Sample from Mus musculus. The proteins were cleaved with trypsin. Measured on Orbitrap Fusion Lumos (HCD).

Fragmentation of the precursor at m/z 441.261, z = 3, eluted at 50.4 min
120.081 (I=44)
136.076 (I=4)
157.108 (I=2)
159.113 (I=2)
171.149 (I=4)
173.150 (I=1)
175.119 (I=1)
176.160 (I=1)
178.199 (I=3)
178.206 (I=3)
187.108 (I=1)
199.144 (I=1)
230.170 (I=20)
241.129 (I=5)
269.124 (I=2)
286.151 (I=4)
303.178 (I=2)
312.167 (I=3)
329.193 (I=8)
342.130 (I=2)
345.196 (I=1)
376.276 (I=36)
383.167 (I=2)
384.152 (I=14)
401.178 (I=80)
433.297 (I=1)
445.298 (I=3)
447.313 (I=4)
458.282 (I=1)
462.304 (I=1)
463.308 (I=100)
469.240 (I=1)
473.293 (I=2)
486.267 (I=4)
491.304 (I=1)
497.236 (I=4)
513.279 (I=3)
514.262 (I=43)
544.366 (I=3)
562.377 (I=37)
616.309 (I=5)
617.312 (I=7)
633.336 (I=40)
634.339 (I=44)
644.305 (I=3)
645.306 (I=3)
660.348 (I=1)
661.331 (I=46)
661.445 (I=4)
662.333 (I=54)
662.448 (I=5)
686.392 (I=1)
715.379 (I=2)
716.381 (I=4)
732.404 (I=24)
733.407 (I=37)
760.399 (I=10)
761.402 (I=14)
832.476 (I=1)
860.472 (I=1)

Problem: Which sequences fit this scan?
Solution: REDLFVVSK(+229.16)
Assignment confidence: confident

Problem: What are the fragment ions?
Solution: Imm-F at 120.081; internal-VS-CO at 159.113; internal-VV-CO at 171.149; internal-VS at 187.108; internal-VV at 199.144; intact tag at 230.170; b2-NH3 at 269.124; b2 at 286.151; y1 at 376.276; b3-H2O at 383.167; b3-NH3 at 384.152; b3 at 401.178; y2-H2O at 445.298; y2 at 463.308; a4 at 486.267; b4-NH3 at 497.236; b4 at 514.262; y3-H2O at 544.366; y3 at 562.377; a5 at 633.336; b5-NH3 at 644.305; b5 at 661.331; y4 at 661.445; a6 at 732.404; b6 at 760.399

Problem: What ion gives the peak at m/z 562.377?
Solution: m/z 562.377 is assigned as y3, that is, the last 3 residues (VSK), charge 1+.

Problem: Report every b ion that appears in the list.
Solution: b2, b3, b4, b5 and b6.

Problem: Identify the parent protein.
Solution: 1,5-anhydro-D-fructose reductase (Akr1e2, Q9DCT1), residues 61 to 69.